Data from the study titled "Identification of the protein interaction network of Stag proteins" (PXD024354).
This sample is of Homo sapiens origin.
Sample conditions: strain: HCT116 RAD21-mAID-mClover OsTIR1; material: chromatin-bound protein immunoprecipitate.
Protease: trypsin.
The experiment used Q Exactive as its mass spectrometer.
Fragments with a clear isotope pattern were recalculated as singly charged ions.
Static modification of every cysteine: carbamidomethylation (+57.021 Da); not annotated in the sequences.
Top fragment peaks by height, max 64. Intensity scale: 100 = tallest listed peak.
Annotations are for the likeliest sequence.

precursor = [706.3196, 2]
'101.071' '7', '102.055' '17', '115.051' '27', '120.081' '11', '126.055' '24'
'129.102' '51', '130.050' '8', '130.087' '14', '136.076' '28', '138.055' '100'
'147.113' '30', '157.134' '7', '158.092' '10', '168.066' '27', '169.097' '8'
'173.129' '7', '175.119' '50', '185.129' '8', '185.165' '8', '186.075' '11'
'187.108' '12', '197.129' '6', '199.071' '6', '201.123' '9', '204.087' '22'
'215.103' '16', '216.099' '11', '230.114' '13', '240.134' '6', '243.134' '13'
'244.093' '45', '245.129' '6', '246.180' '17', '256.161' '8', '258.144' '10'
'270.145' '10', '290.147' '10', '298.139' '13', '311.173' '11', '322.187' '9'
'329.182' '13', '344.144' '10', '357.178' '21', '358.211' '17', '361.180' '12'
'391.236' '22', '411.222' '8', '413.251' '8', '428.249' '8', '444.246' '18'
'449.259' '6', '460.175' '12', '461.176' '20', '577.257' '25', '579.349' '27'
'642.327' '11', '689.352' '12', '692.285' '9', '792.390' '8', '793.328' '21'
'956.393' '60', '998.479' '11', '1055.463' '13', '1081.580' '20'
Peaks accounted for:
| m/z | ion |
|---|---|
| 290.147 | y2 +RD |
| 361.180 | y3 +A |
| 577.257 | y5 +SE |
| 692.285 | y6 +D |
| 793.328 | y7 +T |
| 956.393 | y8 +Y |
| 1055.463 | y9 +V |
| 115.051 | b2 +GG |
| 244.093 | b3 +E |
| 357.178 | b4 +L |
| 216.099 | a3 |
| 329.182 | a4 |
| 102.055 | imm(E) |
| 136.076 | imm(Y) |
Proposed peptides:
* GGELVYTDSEARD | 99%
Chemical formula: C58H90N16O25; Theoretical neutral mass: 1410.6263 Da; Share of listed intensity explained: 28%; Backbone bonds with an ion: 9 of 12; Protein's organism: Homo sapiens; Neutral mass: 1410.625 Da; Termini: one end was not made by the enzyme; Residues whose order the peaks leave open: S9-E10, R12-D13